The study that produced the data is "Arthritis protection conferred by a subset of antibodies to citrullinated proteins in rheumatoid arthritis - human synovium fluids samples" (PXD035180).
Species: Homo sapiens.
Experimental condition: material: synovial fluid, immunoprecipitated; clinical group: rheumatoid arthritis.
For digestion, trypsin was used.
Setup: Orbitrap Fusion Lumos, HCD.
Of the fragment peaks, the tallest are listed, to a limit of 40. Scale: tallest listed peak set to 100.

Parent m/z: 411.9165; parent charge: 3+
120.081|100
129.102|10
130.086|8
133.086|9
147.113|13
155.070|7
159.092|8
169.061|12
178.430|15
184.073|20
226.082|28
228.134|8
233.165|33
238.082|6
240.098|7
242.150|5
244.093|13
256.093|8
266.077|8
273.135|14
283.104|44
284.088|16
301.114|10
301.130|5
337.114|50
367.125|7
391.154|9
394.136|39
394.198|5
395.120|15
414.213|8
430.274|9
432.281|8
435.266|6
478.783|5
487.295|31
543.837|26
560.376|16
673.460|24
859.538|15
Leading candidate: FLNWIKATIK, 99%
Monoisotopic mass: 1232.7281 Da
Explained intensity: 50%
Protein: Factor VII-activating protease (HABP2, Q14520)
Fragment assignments: Imm-F 120.081; y1-H2O 129.102; y1-NH3 130.086; y1 147.113; Imm-W 159.092; internal-LN 228.134; a2 233.165; internal-NW-CO 273.135; internal-NW 301.130; internal-LNW 414.213; y7 2+ 430.274; y4 432.281; y8-NH3 2+ 478.783; y8 2+ 487.295; y9 2+ 543.837; y5 560.376; y6 673.460; y7 859.538